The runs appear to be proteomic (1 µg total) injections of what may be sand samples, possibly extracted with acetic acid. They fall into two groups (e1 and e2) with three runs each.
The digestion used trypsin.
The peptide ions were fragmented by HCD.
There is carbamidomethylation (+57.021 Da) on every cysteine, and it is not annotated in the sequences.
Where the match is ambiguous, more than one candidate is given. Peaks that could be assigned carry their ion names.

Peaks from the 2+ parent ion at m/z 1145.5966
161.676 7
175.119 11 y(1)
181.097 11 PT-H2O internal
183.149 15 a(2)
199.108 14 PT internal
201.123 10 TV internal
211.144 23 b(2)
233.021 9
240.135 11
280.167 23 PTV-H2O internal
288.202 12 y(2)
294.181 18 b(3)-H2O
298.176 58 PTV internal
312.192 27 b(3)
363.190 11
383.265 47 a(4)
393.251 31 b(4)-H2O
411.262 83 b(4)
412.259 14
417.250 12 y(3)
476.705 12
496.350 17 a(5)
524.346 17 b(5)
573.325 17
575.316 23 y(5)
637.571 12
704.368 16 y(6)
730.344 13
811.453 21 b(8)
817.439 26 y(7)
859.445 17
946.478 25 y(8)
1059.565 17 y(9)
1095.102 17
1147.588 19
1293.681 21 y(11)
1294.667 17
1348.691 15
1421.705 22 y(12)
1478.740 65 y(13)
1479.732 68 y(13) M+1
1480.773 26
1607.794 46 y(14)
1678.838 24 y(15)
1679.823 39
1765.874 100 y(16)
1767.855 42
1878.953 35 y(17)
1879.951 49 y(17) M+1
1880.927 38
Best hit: IPTVISAEGQFSLELEGTELR isolated at M+1
Certainty: 0.90
Mods: none | Theoretical neutral mass: 2288.1900 Da | Neutral mass: 2289.179 Da (M+1 peak) | Residues whose order the peaks leave open: I1-P2, F11-S12, G17-T18